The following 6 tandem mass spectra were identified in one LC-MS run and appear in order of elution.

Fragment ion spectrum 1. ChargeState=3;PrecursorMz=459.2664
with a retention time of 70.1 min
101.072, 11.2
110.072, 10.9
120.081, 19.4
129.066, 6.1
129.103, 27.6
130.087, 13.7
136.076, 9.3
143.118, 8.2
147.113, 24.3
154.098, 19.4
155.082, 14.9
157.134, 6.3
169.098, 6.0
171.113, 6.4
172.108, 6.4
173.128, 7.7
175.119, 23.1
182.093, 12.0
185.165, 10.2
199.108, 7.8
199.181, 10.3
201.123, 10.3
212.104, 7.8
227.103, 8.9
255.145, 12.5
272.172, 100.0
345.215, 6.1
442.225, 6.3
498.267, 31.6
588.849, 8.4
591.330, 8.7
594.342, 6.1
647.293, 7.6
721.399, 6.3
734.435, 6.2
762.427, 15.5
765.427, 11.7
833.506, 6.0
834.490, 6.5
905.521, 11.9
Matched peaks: 175.119: y1 +R, 272.172: y2 +P, 498.267: y4 +PE, 765.427: y7 +PAV, 588.849: y11^2, 255.145: y2-NH3, 182.093: b2-H2O, 594.342: b6-NH3, 762.427: b8-NH3, 101.072: a1, 172.108: a2, 143.118: internal AV-CO, 169.098: internal PA, 171.113: internal AV, 199.108: internal PE-CO, 227.103: internal PE
Hits:
1. QAALARPAVPEPR	90%

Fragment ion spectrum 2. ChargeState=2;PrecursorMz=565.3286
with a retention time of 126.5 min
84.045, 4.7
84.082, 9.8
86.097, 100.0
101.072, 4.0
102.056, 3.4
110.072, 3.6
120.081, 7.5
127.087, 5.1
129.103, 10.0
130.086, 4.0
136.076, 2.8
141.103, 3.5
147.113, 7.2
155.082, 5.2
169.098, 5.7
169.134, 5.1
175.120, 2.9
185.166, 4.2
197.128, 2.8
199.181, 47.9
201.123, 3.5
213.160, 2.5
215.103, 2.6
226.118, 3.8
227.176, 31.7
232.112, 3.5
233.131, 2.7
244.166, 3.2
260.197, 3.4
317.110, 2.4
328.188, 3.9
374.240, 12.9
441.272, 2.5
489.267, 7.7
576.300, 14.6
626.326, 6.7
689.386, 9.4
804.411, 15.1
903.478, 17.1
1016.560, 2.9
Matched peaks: 147.113: y1 +K, 260.197: y2 +L, 374.240: y3 +N, 489.267: y4 +N(deam), 576.300: y5 +S, 689.386: y6 +I, 804.411: y7 +D, 903.478: y8 +V, 1016.560: y9 +L, 227.176: b2 +IL, 441.272: b4 +VD, 129.103: y1-H2O, 130.086: y1-NH3, 199.181: a2, 185.166: internal LV-CO, 201.123: internal IS, 213.160: internal LV, 215.103: internal VD, 317.110: internal SN(deam)N, 328.188: internal LVD, 84.082: K-NH3 immonium, 86.097: L/I immonium
Hits:
1. ILVDISN(deam)NLK	95%

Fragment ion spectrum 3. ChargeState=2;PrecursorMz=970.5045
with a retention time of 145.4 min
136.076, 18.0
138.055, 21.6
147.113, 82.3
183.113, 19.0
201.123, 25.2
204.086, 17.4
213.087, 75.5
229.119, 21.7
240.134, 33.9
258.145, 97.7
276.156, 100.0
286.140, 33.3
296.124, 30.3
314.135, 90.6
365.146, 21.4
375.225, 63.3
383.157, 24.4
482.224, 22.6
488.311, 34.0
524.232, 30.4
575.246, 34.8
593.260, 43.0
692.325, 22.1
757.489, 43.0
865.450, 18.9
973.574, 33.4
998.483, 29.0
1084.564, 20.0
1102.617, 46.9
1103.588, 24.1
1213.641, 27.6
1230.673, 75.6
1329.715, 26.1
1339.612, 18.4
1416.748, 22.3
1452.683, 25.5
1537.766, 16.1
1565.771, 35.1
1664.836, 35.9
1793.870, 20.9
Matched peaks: 147.113: y1 +K, 276.156: y2 +E, 375.225: y3 +V, 488.311: y4 +L, 757.489: y6 +RI, 973.574: y8 +TD, 1102.617: y9 +E, 1230.673: y10 +Q, 1329.715: y11 +V, 1416.748: y12 +S, 865.450: y15^2 +PDT, 524.232: b5, 1339.612: b12, 1452.683: b13 +I, 1565.771: b14 +L, 1664.836: b15 +V, 1793.870: b16 +E, 258.145: y2-H2O, 1213.641: y10-NH3, 593.260: b6-H2O, 692.325: b7-H2O, 183.113: a2, 201.123: internal VE-CO, 213.087: internal PD, 229.119: internal VE, 296.124: internal PDT-H2O, 314.135: internal PDT
Hits:
1. (pyro)-QVPDTSVQETDRILVEK	99%

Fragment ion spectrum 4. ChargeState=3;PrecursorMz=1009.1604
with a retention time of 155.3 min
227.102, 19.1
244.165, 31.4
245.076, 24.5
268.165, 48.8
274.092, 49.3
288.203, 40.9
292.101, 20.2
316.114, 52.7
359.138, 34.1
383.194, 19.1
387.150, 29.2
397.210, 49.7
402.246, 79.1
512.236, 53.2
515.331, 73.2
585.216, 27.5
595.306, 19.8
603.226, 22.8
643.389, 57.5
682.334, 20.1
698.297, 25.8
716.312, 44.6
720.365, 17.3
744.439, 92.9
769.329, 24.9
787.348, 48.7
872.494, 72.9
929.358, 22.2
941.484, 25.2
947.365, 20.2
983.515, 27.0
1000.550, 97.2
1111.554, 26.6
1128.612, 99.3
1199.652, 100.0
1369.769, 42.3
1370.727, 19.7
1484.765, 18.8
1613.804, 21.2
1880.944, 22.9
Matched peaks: 288.203: y2 +LR, 402.246: y3 +N, 515.331: y4 +L, 643.389: y5 +Q, 744.439: y6 +T, 872.494: y7 +Q, 1000.550: y8 +Q, 1128.612: y9 +Q, 1199.652: y10 +A, 1369.769: y12 +GL, 1484.765: y13 +D, 316.114: b3 +ADE, 387.150: b4 +A, 603.226: b6 +SE, 716.312: b7 +L, 787.348: b8 +A, 983.515: y8-NH3, 1111.554: y19-NH3^2, 585.216: b6-H2O, 698.297: b7-H2O, 769.329: b8-H2O, 929.358: b9-H2O, 245.076: internal DE, 268.165: internal PK(ac), 359.138: internal C(cam)PT, 397.210: internal PK(ac)E, 512.236: internal PK(ac)ED, 595.306: internal PTPK(ac)E
Hits:
1. ADEASELAC(cam)PTPK(ac)EDGLAQQQTQLNLR	99%

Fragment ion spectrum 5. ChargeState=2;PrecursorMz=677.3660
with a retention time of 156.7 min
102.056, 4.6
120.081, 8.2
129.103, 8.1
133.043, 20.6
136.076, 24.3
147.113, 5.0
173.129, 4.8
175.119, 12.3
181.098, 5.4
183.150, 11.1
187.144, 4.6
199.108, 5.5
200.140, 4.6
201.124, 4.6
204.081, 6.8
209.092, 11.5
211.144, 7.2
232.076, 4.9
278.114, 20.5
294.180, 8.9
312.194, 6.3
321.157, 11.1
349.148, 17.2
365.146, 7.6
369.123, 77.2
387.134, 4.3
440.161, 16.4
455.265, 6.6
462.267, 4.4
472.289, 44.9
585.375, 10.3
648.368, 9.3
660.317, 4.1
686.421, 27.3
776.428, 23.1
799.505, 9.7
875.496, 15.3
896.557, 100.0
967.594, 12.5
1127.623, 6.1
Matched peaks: 175.119: y1 +R, 472.289: y4 +PSI, 585.375: y5 +I, 686.421: y6 +T, 799.505: y7 +L, 896.557: y8 +P, 967.594: y9 +A, 1127.623: y10 +C(cam), 387.134: b3 +EPC(cam), 455.265: y4-NH3, 209.092: b2-H2O, 369.123: b3-H2O, 440.161: b4-H2O, 102.056: a1, 199.108: a2, 173.129: internal SI-CO, 183.150: internal PL-CO, 201.124: internal SI, 204.081: internal C(cam)A-CO, 211.144: internal PL, 232.076: internal C(cam)A, 294.180: internal PLT-H2O, 312.194: internal PLT, 133.043: C(cam) immonium
Hits:
1. EPC(cam)APLTIPSIR	99%

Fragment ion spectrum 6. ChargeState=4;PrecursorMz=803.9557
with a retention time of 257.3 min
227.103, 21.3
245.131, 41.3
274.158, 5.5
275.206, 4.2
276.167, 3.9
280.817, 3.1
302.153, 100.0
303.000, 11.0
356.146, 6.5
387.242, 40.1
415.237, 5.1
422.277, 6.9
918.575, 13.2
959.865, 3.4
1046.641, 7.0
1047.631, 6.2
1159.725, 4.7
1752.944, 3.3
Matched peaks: 275.206: y2 +KK, 422.277: y3 +F, 918.575: y8, 1046.641: y9 +Q, 1159.725: y10 +L, 387.242: y10^3, 245.131: b2 +IM, 302.153: b3 +G, 415.237: b4 +I, 274.158: a3, 227.103: internal PE, 356.146: internal PEE
Hits:
1. IMGIPEEEQMGLLRVISGVLQLGNIVFKK with an M+1 precursor	90%

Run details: The sample under study is from Homo sapiens. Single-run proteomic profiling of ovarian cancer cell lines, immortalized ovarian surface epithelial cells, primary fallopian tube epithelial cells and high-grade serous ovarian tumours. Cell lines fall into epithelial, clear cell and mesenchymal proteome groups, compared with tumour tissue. enzyme=trypsin. The fragmentation method was HCD.